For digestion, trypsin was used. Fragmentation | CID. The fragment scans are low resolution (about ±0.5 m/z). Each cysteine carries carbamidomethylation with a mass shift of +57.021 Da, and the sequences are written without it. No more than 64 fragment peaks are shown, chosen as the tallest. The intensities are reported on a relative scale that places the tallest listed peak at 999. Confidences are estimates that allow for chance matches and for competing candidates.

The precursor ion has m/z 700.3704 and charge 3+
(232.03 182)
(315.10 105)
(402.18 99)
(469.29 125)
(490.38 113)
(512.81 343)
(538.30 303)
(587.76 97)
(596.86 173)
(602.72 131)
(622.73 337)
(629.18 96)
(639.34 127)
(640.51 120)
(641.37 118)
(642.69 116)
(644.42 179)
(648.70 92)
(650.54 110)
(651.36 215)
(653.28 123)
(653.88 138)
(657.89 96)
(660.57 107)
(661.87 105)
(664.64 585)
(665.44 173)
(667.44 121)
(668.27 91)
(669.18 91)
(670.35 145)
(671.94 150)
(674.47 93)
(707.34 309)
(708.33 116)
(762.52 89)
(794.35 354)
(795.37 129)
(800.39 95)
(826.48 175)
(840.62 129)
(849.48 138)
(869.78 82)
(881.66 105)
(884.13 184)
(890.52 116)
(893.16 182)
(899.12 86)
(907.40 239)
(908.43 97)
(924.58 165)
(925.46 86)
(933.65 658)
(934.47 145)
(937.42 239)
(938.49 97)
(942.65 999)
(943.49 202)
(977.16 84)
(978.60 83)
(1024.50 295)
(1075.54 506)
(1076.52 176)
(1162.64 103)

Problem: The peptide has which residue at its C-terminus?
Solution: Lysine, symbol K.

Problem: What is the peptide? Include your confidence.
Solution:
* SKSQQQLHSPALSPAHSPAK - 99%

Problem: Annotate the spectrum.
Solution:
  942.65 y_18^2
  1075.54 y_11
  794.35 y_8
  512.81 b_9^2
  707.34 y_7
  538.30 y_11^2
  1024.50 b_9
  907.40 y_9
  937.42 b_8
  893.16 b_17^2
  644.42 b_12-H2O^2
  1076.52 y_11 13C
  596.86 b_11^2
  849.48 b_16^2
  795.37 y_8 13C
  469.29 b_8^2
  653.28 b_12^2
  708.33 y_7 13C
  650.54 y_13^2
  315.10 y_3
  1162.64 y_12
  402.18 y_4
  908.43 y_9 13C
  938.49 b_8 13C
  587.76 b_11-H2O^2
  800.39 b_7
  899.12 y_17^2
  977.16 b_19^2
  978.60 y_10

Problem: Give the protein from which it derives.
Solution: Protein bassoon (Bsn, O88737, Mus musculus), residues 233 to 252 (other genes whose proteins hold it: 1).

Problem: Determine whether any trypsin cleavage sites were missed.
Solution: Uncut after K2; total 1.

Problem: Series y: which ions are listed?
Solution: y3, y4, y7, y8, y9, y10, y11, y12, y13, y17 and y18.